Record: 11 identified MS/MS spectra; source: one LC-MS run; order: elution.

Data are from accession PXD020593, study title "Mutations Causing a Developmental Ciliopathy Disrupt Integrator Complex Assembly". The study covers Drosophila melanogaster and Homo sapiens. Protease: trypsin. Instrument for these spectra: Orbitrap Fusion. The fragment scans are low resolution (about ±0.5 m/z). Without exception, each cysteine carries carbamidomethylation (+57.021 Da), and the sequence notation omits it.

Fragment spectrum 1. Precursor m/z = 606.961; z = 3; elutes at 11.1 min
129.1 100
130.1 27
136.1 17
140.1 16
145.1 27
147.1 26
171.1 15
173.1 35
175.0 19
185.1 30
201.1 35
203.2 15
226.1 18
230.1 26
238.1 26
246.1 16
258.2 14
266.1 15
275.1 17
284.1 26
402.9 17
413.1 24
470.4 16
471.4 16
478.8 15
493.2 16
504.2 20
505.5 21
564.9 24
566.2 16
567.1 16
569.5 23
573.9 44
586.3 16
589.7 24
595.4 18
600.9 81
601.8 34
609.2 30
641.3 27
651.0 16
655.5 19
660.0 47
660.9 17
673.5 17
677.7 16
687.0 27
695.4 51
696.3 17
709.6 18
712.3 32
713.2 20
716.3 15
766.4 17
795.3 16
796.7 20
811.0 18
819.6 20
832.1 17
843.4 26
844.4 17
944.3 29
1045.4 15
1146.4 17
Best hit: QTAEATATTTMAHTQQK
Est. probability: 0.99
Other possibilities: none
Share of listed intensity explained: 43%
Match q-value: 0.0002
Measured neutral mass: 1817.861 Da
Peak identities: {"147.1": "y1", "275.1": "y2", "504.2": "y4", "641.3": "y5", "712.3": "y6", "843.4": "y7", "944.3": "y8", "1045.4": "y9", "1146.4": "y10", "573.9": "y10^2+", "609.2": "y11^2+", "660.0": "y12^2+", "695.4": "y13^2+", "795.3": "y15^2+", "230.1": "b2", "589.7": "b12^2+", "129.1": "y1-18", "413.1": "b4-17", "600.9": "precursor-18^3+", "844.4": "y7 iso1"}

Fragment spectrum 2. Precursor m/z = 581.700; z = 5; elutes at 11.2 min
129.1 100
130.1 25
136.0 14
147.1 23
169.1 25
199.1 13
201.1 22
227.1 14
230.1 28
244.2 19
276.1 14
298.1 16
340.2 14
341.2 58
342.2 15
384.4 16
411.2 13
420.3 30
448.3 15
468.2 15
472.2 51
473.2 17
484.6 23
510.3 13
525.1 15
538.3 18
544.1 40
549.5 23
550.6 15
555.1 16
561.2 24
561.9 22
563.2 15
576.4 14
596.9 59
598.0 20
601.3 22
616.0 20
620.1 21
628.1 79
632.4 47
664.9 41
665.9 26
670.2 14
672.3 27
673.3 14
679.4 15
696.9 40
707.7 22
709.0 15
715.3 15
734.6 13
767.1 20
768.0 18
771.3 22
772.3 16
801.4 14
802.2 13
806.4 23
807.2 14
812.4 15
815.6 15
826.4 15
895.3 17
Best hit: TKPTPGGQQQPVQQHSNAHAAESIAPPK
Est. probability: 0.99
Other possibilities: none
Share of listed intensity explained: 26%
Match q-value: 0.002
Measured neutral mass: 2903.464 Da
Peak identities: {"147.1": "y1", "244.2": "y2", "341.2": "y3", "812.4": "y8", "715.3": "y14^2+", "628.1": "y18^3+", "230.1": "b2", "384.4": "b8^2+", "448.3": "b9^2+", "129.1": "y1-18", "411.2": "b4-17", "525.1": "b5 or y5"}

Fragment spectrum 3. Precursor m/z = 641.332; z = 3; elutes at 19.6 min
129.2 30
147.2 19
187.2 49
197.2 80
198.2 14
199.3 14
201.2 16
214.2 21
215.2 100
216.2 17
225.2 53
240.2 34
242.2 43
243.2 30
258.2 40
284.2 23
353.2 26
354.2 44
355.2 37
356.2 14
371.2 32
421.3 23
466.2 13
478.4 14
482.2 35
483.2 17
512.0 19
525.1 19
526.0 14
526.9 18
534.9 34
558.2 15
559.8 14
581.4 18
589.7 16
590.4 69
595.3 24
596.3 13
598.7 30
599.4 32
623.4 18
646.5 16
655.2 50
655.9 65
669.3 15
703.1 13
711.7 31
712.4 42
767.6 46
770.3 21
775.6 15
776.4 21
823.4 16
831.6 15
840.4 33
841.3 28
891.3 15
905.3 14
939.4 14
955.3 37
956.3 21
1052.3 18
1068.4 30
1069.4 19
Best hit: ELEQLIQLNATTM(+15.99)HHK
Est. probability: 0.99
Other possibilities: none
Share of listed intensity explained: 29%
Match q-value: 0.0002
Measured neutral mass: 1920.974 Da
Peak identities: {"147.2": "y1", "284.2": "y2", "669.3": "y5", "770.3": "y6", "955.3": "y8", "478.4": "y8^2+", "1068.4": "y9", "534.9": "y9^2+", "598.7": "y10^2+", "655.2": "y11^2+", "711.7": "y12^2+", "840.4": "y14^2+", "595.3": "b5-18", "215.2": "a2", "421.3": "y7^2+ or y3", "956.3": "y8 iso1", "1069.4": "y9 iso1"}

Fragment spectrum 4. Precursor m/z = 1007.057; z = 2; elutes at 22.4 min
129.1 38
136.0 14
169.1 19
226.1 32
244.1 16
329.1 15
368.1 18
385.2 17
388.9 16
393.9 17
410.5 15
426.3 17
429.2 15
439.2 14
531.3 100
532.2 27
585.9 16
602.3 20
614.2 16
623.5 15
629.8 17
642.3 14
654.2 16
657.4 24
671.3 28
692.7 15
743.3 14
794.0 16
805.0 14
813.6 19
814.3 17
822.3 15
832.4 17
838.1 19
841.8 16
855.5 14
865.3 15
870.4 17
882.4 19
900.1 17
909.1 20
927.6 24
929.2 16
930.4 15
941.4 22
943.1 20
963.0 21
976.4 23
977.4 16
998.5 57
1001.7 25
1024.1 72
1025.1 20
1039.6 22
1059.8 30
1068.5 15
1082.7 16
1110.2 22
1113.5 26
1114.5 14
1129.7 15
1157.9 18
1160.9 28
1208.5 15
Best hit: KPTSSAVAASPALMAVPSSLK
Est. probability: 0.90
Other possibilities: none
Share of listed intensity explained: 29%
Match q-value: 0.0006
Measured neutral mass: 2012.099 Da
Peak identities: {"531.3": "y5", "832.4": "y8", "1113.5": "y11", "943.1": "y20^2+", "226.1": "b2", "671.3": "b7", "813.6": "b9", "1068.5": "b12", "129.1": "y1-18", "329.1": "y3-18", "814.3": "y8-18", "654.2": "b7-17", "882.4": "b10-18", "532.2": "y5 iso1", "1114.5": "y11 iso1"}

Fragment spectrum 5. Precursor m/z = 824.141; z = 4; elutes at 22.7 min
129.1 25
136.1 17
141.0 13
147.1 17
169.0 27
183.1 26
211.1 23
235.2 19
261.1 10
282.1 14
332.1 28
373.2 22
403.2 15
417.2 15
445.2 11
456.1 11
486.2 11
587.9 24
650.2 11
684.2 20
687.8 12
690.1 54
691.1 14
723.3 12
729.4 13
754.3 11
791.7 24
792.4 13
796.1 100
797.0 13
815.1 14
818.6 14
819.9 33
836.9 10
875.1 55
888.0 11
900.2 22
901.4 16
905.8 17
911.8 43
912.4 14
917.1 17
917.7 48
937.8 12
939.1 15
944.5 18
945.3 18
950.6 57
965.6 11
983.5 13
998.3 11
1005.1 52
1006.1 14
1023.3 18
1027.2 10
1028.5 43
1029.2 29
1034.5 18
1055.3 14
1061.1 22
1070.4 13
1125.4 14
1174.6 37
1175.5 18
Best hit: LPAYVQFYEDHREFVNSQGLNHEQNMK
Est. probability: 0.99
Other possibilities: none
Share of listed intensity explained: 44%
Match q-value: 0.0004
Measured neutral mass: 3292.535 Da
Peak identities: {"147.1": "y1", "900.2": "y7", "1070.4": "y9", "888.0": "y15^2+", "1034.5": "y17^2+", "690.1": "y17^3+", "875.1": "y21^3+", "917.7": "y22^3+", "950.6": "y23^3+", "1028.5": "y25^3+", "1061.1": "y26^3+", "211.1": "b2", "282.1": "b3", "445.2": "b4", "836.9": "b21^3+", "129.1": "y1-18", "939.1": "b15-18^2+", "183.1": "a2", "261.1": "y2-17 or y4^2+", "1005.1": "b16^2+ or y24^3+", "819.9": "precursor-18^4+", "136.1": "imm Y", "901.4": "y7 iso1"}

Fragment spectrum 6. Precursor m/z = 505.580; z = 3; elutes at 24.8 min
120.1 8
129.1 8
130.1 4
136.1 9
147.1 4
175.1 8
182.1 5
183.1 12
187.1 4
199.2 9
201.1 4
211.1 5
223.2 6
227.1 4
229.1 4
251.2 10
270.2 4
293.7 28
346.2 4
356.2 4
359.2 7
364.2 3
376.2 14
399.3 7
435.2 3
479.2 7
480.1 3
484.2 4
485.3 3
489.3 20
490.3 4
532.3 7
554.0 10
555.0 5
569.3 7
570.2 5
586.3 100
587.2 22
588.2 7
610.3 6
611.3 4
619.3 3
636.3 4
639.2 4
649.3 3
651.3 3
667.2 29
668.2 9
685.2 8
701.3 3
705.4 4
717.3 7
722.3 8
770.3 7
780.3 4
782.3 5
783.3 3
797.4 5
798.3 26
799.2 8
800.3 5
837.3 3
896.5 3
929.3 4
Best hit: HLIDMGMMPLSNR
Est. probability: 0.99
Other possibilities: none
Share of listed intensity explained: 60%
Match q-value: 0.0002
Measured neutral mass: 1513.718 Da
Peak identities: {"175.1": "y1", "376.2": "y3", "489.3": "y4", "586.3": "y5", "293.7": "y5^2+", "717.3": "y6", "251.2": "b2", "364.2": "b3", "479.2": "b4", "610.3": "b5", "667.2": "b6", "798.3": "b7", "929.3": "b8", "569.3": "y5-17", "346.2": "b3-18", "649.3": "b6-18", "780.3": "b7-18", "223.2": "a2", "480.1": "b4 iso1", "490.3": "y4 iso1", "587.2": "y5 iso1", "668.2": "b6 iso1", "799.2": "b7 iso1"}

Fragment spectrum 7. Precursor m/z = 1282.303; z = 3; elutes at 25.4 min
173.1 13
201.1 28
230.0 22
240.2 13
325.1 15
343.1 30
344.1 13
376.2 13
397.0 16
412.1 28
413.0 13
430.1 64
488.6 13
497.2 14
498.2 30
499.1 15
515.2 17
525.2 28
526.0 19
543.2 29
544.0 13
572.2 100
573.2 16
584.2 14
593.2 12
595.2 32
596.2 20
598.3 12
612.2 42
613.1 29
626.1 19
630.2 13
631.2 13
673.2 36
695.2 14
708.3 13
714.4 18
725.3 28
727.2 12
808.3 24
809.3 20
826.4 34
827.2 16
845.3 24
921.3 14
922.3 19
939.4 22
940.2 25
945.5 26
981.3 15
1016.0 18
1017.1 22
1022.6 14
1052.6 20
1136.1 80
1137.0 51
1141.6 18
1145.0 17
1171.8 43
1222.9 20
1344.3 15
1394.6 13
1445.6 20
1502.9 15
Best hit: SLNDLSLTITTGGETAPAAAAGEGGEKAESAETATPVQTK
Est. probability: 0.90
Other possibilities: none
Share of listed intensity explained: 52%
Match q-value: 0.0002
Measured neutral mass: 3843.887 Da
Peak identities: {"376.2": "y3", "572.2": "y5", "673.2": "y6", "845.3": "y8", "945.5": "y19^2+", "981.3": "y20^2+", "1136.1": "y24^2+", "1171.8": "y25^2+", "1394.6": "y30^2+", "201.1": "b2", "430.1": "b4", "543.2": "b5", "630.2": "b6", "230.0": "y2-18", "412.1": "b4-18", "525.2": "b5-18", "612.2": "b6-18", "826.4": "b8-18", "939.4": "b9-18", "1141.6": "b11-18", "173.1": "a2", "515.2": "a5", "725.3": "b7-18 or y23^3+", "544.0": "b5 iso1", "573.2": "y5 iso1", "827.2": "b8-18 iso1"}

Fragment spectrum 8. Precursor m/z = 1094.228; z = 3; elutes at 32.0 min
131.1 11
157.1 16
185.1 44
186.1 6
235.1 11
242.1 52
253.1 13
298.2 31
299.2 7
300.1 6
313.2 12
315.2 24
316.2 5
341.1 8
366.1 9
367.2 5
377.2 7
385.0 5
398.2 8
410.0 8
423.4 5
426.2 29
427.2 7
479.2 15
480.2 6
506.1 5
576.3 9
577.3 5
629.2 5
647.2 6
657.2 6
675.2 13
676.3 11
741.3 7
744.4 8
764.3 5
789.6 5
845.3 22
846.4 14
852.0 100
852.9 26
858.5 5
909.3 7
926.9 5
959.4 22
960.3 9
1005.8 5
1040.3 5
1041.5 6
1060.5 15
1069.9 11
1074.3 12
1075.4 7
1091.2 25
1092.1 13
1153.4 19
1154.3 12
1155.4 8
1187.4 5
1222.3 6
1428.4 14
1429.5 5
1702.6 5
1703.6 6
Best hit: LALQPDSIYVPHMLPPSAYLDNPSNAVTTR
Est. probability: 0.90
Other possibilities: none
Share of listed intensity explained: 46%
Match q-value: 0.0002
Measured neutral mass: 3279.662 Da
Peak identities: {"377.2": "y3", "845.3": "y8", "959.4": "y9", "1074.3": "y10", "1702.6": "y16", "852.0": "y16^2+", "1091.2": "y20^2+", "1428.4": "y26^2+", "185.1": "b2", "298.2": "b3", "426.2": "b4", "506.1": "b5-17", "157.1": "a2", "398.2": "a4", "427.2": "b4 iso1", "846.4": "y8 iso1", "960.3": "y9 iso1", "1075.4": "y10 iso1", "1703.6": "y16 iso1"}

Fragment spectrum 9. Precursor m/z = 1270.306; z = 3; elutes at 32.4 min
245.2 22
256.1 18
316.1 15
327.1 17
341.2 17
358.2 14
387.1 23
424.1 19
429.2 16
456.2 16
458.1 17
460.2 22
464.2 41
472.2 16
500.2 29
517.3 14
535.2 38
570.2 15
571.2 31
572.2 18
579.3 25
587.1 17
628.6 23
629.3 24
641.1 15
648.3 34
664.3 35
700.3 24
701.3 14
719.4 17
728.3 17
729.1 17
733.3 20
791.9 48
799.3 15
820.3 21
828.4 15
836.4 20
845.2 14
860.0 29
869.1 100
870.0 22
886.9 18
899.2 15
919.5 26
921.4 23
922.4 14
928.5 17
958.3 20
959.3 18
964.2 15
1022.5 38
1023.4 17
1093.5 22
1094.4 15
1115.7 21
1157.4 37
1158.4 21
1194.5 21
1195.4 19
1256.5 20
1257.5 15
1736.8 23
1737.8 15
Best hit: IMLAAAEEEQAVASSVATTAGAPTAATTTATTTALADTTK
Est. probability: 0.90
Other possibilities: none
Share of listed intensity explained: 55%
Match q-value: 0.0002
Measured neutral mass: 3807.896 Da
Peak identities: {"464.2": "y4", "535.2": "y5", "648.3": "y6", "719.4": "y7", "820.3": "y8", "921.4": "y9", "1022.5": "y10", "1093.5": "y11", "1194.5": "y12", "1736.8": "y18", "869.1": "y18^2+", "245.2": "b2", "358.2": "b3", "429.2": "b4", "500.2": "b5", "571.2": "b6", "700.3": "b7", "958.3": "b9", "1157.4": "b11", "1256.5": "b12", "664.3": "b13^2+", "836.4": "b17^2+", "886.9": "b18^2+", "517.3": "y5-18", "472.2": "a5", "922.4": "y9 iso1", "1023.4": "y10 iso1", "1094.4": "y11 iso1", "1158.4": "b11 iso1", "1195.4": "y12 iso1", "1737.8": "y18 iso1"}

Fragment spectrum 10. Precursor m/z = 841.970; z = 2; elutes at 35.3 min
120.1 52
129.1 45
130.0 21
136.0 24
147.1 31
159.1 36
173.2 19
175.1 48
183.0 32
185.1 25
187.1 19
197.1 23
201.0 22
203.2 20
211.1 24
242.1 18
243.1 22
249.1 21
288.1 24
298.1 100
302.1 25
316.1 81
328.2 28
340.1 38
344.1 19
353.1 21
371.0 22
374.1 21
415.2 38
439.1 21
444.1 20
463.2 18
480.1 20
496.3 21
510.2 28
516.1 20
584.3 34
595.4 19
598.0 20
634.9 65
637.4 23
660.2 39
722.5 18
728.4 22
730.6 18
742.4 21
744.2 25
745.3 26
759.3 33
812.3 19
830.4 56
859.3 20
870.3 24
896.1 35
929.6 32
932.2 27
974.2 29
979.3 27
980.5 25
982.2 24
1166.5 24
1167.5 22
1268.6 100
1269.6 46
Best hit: DSLVPLEVAVSEGLVR
Est. probability: 0.99
Other possibilities: none
Share of listed intensity explained: 36%
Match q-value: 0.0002
Measured neutral mass: 1681.925 Da
Peak identities: {"444.1": "y4", "660.2": "y6", "759.3": "y7", "830.4": "y8", "929.6": "y9", "1268.6": "y12", "634.9": "y12^2+", "316.1": "b3", "415.2": "b4", "742.4": "y7-17", "298.1": "b3-18", "288.1": "a3", "175.1": "y1 or a2", "1269.6": "y12 iso1"}

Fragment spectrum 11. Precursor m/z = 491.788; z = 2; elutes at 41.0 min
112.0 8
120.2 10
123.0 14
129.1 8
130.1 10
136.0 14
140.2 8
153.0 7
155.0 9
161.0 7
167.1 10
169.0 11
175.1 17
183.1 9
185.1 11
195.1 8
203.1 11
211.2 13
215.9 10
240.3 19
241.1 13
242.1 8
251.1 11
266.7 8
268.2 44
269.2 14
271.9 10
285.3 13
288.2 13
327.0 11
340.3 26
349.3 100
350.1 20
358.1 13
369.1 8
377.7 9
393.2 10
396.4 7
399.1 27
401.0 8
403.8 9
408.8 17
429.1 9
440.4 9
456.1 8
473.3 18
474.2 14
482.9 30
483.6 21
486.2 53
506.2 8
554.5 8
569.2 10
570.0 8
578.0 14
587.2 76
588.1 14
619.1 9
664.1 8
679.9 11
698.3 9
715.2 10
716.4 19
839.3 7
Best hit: IPGTQPTLR
Est. probability: 0.95
Other possibilities: none
Share of listed intensity explained: 32%
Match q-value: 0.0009
Measured neutral mass: 981.561 Da
Peak identities: {"175.1": "y1", "288.2": "y2", "486.2": "y4", "715.2": "y6", "211.2": "b2", "268.2": "b3", "369.1": "b4", "349.3": "y6-18^2+", "183.1": "a2", "240.3": "a3", "482.9": "precursor-18^2+"}